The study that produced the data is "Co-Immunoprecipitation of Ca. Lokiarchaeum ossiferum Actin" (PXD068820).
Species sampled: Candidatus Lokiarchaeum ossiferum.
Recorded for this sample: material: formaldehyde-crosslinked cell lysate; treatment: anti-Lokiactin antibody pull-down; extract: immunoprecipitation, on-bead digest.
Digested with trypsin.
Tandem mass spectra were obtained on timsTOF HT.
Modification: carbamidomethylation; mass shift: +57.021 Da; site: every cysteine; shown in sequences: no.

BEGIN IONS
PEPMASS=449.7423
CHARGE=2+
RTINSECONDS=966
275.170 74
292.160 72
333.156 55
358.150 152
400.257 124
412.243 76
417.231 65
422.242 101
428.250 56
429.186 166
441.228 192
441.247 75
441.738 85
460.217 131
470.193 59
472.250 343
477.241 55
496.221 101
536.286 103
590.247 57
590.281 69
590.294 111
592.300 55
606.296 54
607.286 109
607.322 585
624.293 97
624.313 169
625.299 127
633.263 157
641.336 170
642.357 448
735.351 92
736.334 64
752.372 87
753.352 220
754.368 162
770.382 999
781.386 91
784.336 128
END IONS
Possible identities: {"KSFNFQK": "very high, 98%"}
Calculated mass: 897.4709 Da
Explained intensity: 41%
Bonds covered: 5 of 6
Neutral mass: 897.470 Da
Order not shown by the fragments: S2-F3
Fragment matches:
  275.170 y2+
  422.242 y3+
  536.286 y4+
  770.382 y6+
  477.241 b4+
  624.313 b5+
  752.372 b6+
  753.352 y6-NH3+
  460.217 b4-NH3+
  606.296 b5-H2O+
  607.286 b5-NH3+
  735.351 b6-NH3+
  441.228 prec-NH3++
  496.221 internal SFNF